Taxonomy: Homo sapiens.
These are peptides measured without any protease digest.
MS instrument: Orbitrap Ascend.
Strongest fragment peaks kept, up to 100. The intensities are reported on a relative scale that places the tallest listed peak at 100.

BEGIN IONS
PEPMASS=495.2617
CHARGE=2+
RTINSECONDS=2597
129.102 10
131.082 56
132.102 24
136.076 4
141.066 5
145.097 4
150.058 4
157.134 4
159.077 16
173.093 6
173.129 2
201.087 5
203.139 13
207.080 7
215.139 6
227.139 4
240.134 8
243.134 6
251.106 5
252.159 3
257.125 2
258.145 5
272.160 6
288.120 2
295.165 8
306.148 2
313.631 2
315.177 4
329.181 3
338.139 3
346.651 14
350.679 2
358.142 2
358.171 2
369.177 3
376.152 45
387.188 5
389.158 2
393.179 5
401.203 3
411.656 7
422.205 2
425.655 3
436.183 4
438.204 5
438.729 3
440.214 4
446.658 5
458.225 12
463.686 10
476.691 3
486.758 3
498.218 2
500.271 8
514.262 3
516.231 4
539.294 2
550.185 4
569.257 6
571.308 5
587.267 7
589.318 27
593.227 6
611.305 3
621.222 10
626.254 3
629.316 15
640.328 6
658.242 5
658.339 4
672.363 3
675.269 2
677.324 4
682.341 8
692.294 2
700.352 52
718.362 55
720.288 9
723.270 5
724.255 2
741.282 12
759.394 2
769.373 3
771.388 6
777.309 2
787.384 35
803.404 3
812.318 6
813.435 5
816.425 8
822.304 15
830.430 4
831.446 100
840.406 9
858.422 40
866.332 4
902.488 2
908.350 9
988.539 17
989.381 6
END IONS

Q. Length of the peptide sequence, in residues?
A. 9 residues.

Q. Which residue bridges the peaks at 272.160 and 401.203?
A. The spacing of 129.043 matches glutamate (E), whose residue mass is 129.043.

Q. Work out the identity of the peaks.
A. y7 at 831.45, a2 at 131.08, y6 at 718.36, y6-18 at 700.35, b8 at 858.42, b7 at 787.38, y5 at 589.32, y1 at 132.10, b2 at 159.08, y2 at 203.14, int KEEA at 458.23, b8-18 at 840.41, int LEKE at 500.27, y5^2 at 295.17, int EK-18 at 240.13, int LE at 243.13, int EA-28 at 173.09, b6-18 at 640.33, b3 at 272.16, int LE-28 at 215.14, int EKE at 387.19, b2-18 at 141.07, int EK at 258.15, y7-18 at 813.44, int EA at 201.09, y5-18 at 571.31, b6 at 658.34, a8 at 830.43, int EKEE at 516.23, b4 at 401.20, int EKE-18 at 369.18, b7-18 at 769.37, y8 at 902.49, y6-18^2 at 350.68

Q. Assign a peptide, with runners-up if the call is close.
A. SALEKEEAL, near certain, 99%

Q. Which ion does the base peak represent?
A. m/z 831.446 is labelled y7, which refers to the last 7 residues (LEKEEAL), charge 1+.

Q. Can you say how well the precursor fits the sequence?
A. The theoretical value, m/z 495.2611, yields a relative error of +1.2 ppm.

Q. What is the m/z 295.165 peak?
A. m/z 295.165 is assigned as y5^2, that is, the last 5 residues (KEEAL), charge 2+.